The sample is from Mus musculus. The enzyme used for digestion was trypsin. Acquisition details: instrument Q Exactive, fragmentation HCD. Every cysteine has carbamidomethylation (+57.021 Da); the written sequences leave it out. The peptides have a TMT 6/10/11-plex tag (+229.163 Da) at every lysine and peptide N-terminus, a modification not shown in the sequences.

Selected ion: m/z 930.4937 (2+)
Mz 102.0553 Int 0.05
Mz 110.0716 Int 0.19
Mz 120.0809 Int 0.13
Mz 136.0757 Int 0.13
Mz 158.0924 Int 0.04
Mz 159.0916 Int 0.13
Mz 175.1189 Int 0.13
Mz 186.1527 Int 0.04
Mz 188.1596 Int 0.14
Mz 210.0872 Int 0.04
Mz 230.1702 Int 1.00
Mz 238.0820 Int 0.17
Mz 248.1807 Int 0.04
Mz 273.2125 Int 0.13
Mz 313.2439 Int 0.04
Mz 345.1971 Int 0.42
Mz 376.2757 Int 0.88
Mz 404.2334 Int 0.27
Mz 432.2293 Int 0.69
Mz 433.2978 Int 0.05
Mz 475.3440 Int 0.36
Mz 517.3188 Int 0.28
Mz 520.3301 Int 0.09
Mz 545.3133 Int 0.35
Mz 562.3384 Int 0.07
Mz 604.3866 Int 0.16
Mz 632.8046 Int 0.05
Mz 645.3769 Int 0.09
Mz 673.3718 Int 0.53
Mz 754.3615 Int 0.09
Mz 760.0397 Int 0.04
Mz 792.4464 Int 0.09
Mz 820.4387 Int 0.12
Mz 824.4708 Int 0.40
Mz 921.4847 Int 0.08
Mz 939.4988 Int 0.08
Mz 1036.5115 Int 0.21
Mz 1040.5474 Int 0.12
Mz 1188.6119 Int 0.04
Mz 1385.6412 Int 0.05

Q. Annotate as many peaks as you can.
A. 376.28 y1 | 475.34 y2 | 604.39 y3 | 824.47 y5 | 939.50 y6 | 1040.55 y7 | 345.20 b1 | 432.23 b2 | 545.31 b3 | 673.37 b4 | 820.44 b5 | 921.48 b6 | 1036.51 b7 | 1385.64 b10 | 404.23 a2 | 517.32 a3 | 645.38 a4 | 792.45 a5 | 102.06 E immonium | 120.08 F immonium | 136.08 Y immonium | 230.17 whole tag

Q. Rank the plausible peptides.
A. N(deam)SIQFTDGYEVK
Match confidence: high